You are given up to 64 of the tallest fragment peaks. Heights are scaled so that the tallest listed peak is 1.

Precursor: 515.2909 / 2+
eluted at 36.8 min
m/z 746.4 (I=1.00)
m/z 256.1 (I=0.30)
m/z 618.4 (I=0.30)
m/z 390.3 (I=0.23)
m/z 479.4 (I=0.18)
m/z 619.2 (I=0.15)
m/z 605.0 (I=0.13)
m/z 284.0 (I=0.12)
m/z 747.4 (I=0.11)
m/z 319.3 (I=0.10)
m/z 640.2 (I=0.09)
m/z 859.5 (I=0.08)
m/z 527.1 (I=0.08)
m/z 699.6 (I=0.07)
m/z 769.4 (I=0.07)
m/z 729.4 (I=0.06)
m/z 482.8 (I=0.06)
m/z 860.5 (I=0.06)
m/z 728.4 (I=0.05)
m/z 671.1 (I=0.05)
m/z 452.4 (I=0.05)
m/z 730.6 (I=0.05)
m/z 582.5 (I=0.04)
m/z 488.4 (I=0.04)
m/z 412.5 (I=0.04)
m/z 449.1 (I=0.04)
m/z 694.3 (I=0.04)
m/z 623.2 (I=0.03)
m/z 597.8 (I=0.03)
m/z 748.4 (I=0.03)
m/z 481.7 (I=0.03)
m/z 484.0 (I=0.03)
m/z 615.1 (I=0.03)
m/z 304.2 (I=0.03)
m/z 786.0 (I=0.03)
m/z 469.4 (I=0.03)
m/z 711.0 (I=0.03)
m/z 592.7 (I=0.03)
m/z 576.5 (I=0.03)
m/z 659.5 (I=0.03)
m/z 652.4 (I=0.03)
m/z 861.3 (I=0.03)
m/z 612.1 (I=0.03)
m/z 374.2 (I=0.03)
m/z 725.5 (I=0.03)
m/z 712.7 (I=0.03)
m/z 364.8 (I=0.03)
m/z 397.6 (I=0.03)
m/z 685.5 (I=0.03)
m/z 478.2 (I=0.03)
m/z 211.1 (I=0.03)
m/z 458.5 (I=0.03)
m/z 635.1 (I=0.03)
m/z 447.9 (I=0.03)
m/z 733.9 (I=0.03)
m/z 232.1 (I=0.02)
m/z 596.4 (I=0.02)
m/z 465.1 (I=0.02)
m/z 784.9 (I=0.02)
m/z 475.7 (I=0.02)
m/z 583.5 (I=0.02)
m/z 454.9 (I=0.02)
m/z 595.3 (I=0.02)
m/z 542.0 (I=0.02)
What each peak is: 232.1 -> y2+; 256.1 -> a2+; 284.0 -> b2+; 319.3 -> y3+; 390.3 -> y4+; 618.4 -> y6+; 619.2 -> y6+ isotope; 640.2 -> b5+; 728.4 -> y7-H2O+; 729.4 -> y7-NH3+; 746.4 -> y7+; 747.4 -> y7+ isotope; 859.5 -> y8+
Best hit: [+57.0215]-ILQDIASGR [0.65]

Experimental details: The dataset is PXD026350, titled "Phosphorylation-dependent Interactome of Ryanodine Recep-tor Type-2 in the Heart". The sample was sourced from Mus musculus. Conditions of this sample: material: heart ventricle lysate. The proteins were cleaved with trypsin. The peptide ions were fragmented by CID; the mass spectrometer was LTQ Orbitrap Discovery. Fragment tolerance: 0.5 m/z.